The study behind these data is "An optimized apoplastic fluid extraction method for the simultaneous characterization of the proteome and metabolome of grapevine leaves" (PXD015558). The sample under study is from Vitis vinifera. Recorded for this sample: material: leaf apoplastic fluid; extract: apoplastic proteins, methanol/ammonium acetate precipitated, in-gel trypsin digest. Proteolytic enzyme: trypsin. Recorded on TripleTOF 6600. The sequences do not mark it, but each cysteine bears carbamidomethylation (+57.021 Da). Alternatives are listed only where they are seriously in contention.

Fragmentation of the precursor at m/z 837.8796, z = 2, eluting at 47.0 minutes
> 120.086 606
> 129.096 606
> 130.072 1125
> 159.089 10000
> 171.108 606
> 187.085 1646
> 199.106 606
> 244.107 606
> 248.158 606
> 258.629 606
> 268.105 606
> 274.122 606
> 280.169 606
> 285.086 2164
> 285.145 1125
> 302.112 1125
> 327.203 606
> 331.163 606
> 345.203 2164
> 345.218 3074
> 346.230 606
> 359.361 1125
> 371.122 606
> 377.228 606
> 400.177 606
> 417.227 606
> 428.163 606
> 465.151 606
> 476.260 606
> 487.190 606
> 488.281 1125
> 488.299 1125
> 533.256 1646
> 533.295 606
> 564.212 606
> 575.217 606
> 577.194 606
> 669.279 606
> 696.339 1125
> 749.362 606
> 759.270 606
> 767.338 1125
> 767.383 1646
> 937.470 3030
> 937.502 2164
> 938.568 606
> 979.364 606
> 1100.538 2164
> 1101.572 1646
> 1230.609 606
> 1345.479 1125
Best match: SGWDEYGIAYGMPTK, probability 99%
PTMs: none | Chemical formula: C76H107N17O24S | Error: +3.0 ppm | Intensity explained: 49% | Bond coverage: 8 of 14 | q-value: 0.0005 | Observed mass: 1673.745 Da
Ions assigned: 159.089 (Imm-W), 199.106 (internal-PT), 244.107 (internal-GW), 248.158 (y2), 274.122 (internal-WD-28), 302.112 (internal-WD), 327.203 (y3-18), 345.218 (y3), 428.163 (b4-18), 476.260 (y4), 533.256 (y5), 575.217 (b5), 696.339 (y6), 749.362 (y7-18), 767.383 (y7), 937.470 (y9), 1100.538 (y10)